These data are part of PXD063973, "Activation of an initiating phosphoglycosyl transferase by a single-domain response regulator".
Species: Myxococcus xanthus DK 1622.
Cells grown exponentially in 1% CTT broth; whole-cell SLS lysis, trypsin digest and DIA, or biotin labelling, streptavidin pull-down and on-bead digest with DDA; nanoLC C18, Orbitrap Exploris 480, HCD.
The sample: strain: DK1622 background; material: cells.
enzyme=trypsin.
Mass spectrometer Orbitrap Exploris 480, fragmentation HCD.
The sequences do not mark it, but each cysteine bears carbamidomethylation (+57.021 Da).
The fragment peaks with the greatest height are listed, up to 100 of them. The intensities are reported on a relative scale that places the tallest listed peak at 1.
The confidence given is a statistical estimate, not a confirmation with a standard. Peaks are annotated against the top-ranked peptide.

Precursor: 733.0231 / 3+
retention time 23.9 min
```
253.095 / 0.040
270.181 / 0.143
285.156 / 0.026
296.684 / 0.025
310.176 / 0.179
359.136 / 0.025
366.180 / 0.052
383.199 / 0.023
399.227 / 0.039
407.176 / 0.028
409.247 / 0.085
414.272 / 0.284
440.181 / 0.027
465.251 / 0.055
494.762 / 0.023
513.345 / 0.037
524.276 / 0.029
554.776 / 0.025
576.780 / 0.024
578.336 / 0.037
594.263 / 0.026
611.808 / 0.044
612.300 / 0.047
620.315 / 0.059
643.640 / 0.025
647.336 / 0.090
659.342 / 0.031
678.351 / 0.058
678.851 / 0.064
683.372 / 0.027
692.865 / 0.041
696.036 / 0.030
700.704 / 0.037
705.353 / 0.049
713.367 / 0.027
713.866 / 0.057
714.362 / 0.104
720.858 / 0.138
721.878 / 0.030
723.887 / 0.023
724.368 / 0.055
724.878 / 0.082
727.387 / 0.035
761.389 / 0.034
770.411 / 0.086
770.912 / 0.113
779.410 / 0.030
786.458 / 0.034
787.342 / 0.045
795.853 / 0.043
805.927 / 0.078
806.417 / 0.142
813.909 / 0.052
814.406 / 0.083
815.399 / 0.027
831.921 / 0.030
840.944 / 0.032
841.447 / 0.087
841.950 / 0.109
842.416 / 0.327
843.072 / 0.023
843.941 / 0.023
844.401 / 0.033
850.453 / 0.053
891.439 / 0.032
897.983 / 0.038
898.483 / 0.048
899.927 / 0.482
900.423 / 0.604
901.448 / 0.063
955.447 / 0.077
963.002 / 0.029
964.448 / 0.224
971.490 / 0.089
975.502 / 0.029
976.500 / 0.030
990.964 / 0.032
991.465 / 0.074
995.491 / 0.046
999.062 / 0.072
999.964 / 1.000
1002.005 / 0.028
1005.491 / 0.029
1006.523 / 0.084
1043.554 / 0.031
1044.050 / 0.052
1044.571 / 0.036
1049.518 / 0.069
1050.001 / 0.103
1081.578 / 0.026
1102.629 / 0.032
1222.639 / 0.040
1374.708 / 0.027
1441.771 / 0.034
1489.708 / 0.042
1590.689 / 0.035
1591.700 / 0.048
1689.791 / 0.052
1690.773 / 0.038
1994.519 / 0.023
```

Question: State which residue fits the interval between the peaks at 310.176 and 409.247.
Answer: The gap comes to 99.071. The residue that fits is valine (V), residue mass 99.068.

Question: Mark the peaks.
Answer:
m/z 310.176: y2+
m/z 409.247: y3+
m/z 524.276: y4+
m/z 995.491: y9+
m/z 611.808: y11++
m/z 647.336: y12++
m/z 720.858: y13++
m/z 813.909: y14++
m/z 842.416: y15++
m/z 899.927: y16++
m/z 964.448: y17++
m/z 999.964: y18++
m/z 1049.518: y19++
m/z 270.181: b3+
m/z 399.227: b4+
m/z 955.447: y17-H2O++
m/z 990.964: y18-H2O++
m/z 991.465: y18-NH3++
m/z 713.367: b14-H2O++
m/z 359.136: int(N[Deamidated]GW)
m/z 814.406: y14++ M+1
m/z 900.423: y16++ M+1

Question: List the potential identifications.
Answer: VVAEN[Deamidated]GWFAARPSGTEDVYK
Match probability: 99%